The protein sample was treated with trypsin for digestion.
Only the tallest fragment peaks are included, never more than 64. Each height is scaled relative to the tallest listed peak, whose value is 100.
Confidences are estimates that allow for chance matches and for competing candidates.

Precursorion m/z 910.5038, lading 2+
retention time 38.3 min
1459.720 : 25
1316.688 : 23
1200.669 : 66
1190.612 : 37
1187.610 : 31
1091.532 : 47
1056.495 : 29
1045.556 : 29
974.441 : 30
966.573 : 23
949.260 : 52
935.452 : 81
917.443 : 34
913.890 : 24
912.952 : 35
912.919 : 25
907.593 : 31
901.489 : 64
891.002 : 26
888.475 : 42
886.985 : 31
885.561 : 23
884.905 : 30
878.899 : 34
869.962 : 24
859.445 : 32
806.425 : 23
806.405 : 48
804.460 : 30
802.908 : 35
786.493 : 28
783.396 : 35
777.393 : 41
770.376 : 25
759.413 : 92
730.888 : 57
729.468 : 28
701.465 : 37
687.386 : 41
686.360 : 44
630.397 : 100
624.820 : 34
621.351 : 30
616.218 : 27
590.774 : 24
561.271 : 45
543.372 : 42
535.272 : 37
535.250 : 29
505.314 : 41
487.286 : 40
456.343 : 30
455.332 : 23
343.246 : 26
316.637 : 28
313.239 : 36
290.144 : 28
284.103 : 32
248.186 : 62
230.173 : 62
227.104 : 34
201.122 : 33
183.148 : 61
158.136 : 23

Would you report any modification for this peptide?
Yes. To be listed: a TMT 6/10/11-plex tag on the N-terminus and a TMT 6/10/11-plex tag on K13.

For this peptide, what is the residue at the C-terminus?
That is lysine (K).

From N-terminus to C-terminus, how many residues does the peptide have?
The peptide is 13 residues long.

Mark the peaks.
cleaved tag at 230.17, b2 at 456.34, y2 at 505.31, b3 at 543.37, b4 at 630.40, b5 at 729.47, b6 at 786.49, y5 at 806.41, b7 at 885.56, parent-H2O++ at 901.49, y6-H2O at 917.44, y6 at 935.45, y8 at 1091.53, y9 at 1190.61, b10 at 1200.67, y12-H2O at 1459.72

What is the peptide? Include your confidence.
[TMT6plex]-ILSSVGVEADDEK[TMT6plex] 0.99

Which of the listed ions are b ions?
b2, b3, b4, b5, b6, b7 and b10.

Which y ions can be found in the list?
y2, y5, y6, y8 and y9.

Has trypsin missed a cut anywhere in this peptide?
Missed sites: 0.